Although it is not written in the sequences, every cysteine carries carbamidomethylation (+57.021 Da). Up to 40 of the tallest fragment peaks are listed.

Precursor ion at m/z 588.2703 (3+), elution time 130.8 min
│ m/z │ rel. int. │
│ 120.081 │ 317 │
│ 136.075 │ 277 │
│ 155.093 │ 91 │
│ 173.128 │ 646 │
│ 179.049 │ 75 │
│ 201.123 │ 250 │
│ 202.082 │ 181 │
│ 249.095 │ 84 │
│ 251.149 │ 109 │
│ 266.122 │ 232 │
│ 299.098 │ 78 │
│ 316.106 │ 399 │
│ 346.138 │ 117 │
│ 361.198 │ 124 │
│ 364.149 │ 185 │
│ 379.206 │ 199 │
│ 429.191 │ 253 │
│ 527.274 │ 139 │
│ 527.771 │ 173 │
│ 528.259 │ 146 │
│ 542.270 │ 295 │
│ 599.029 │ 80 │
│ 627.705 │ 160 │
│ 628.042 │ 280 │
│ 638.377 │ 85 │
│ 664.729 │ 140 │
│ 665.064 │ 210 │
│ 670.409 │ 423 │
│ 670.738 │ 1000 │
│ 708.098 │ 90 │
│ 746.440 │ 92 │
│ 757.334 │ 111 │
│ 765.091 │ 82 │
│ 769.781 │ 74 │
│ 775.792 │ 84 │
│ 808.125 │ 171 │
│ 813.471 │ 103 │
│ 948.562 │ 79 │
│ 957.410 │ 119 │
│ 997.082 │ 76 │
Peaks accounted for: y1 (179.049); y2 (316.106); y3 (429.191); y4 (528.259); y6 (757.334); y8 (957.410); b2 (201.123); a2 (173.128); internal FTD-H2O (346.138); internal FTD (364.149); F immonium (120.081)
Candidate: SLFTDLEAENDVLHC [near certain]
Modifications: only the fixed ones; Chemical formula: C75H115N19O28S; Monoisotopic mass: 1761.7880 Da; Precursor error: +0.6 ppm; Intensity explained: 33%; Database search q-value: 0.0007; Termini: one end was not made by the enzyme

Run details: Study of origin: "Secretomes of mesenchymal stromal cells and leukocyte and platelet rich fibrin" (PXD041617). Derived from Homo sapiens. Conditions of this sample: material: L-PRF conditioned medium; extract: conditioned medium, 3 kDa ultrafiltration. Cleaved with trypsin. The spectra come from LTQ Orbitrap Elite, and fragmentation was by HCD.